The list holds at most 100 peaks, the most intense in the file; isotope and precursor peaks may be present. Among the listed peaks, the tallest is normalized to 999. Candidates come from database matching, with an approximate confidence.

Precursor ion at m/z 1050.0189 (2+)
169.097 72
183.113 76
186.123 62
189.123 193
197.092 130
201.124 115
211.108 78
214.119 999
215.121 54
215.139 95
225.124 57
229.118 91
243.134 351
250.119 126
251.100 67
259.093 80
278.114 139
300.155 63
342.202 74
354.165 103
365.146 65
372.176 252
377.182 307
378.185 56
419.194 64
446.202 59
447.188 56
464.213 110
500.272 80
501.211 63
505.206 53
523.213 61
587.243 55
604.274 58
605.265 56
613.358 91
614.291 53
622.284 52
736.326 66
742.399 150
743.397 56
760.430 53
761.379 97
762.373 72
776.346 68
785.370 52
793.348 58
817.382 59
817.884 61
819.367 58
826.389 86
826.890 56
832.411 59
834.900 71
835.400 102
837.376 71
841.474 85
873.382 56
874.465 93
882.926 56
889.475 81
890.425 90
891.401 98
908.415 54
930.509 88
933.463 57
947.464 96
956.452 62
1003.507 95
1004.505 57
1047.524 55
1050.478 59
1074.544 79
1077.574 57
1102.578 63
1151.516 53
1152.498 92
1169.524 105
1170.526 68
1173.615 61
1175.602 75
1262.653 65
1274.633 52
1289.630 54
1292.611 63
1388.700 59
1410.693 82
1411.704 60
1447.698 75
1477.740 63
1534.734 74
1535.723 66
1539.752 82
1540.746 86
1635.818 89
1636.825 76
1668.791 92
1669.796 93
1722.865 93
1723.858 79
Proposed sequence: VNYSGTNTANFKLEELEVA
Estimated confidence: very high, 99%
Close rivals: none
PTMs: none | Precursor mass error: +0.7 ppm | Intensity explained: 70% | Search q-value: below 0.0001 | Protein's organism: Ectocarpus siliculosus | Observed mass: 2098.023 Da | Order not fixed by the main ion series: V1-N2, G5-T6, K12-L13, L16-E17, V18-A19
Interpreted peaks:
214.12  b2
243.13  internal LE
377.18  b3
372.18  internal LEE
189.12  y2
278.11  internal NY
197.09  b2-NH3
250.12  internal NY-CO
201.12  internal EV-CO
464.21  b4
1169.52  b11
354.17  internal LEE-H2O
835.40  b15^2 isotope
891.40  b9-NH3
761.38  b14-H2O^2
947.46  b17-NH3^2
215.14  internal LE-CO
1669.80  b15 isotope
1722.87  y16
1668.79  b15
1152.50  b11-NH3
229.12  internal EV
1635.82  y15
930.51  y8
826.39  b15-NH3^2
1540.75  b14 isotope
1410.69  b13
1539.75  b14
259.09  internal EE
500.27  internal KLEE
1723.86  y16 isotope
211.11  internal EV-H2O
1636.83  y15 isotope
342.20  internal LEV
834.90  b15^2
837.38  b8
1170.53  b11 isotope
251.10  internal YS
736.33  b7
1262.65  y11
365.15  internal NYS
1477.74  y13
300.16  y3-H2O
186.12  a2
1173.62  y10-H2O
1411.70  b13 isotope
446.20  b4-H2O
819.37  b8-H2O
604.27  b6-H2O
1077.57  y9
225.12  internal LE-H2O
882.93  b16-NH3^2
447.19  b4-NH3
826.89  b15-NH3^2 isotope
378.19  b3 isotope
605.27  b6-NH3
215.12  b2 isotope
908.42  b9
1151.52  b11-H2O
622.28  b6

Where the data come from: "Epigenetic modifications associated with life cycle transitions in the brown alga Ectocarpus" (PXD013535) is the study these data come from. This sample is of Ectocarpus siliculosus origin. Sample details: strain: Ec32; material: histones from isolated nuclei; extract: acid-extracted histones, SDS-PAGE gel band, protease digest. Enzyme used for proteolysis: trypsin. Spectra from Q Exactive HF-X, fragmentation method HCD.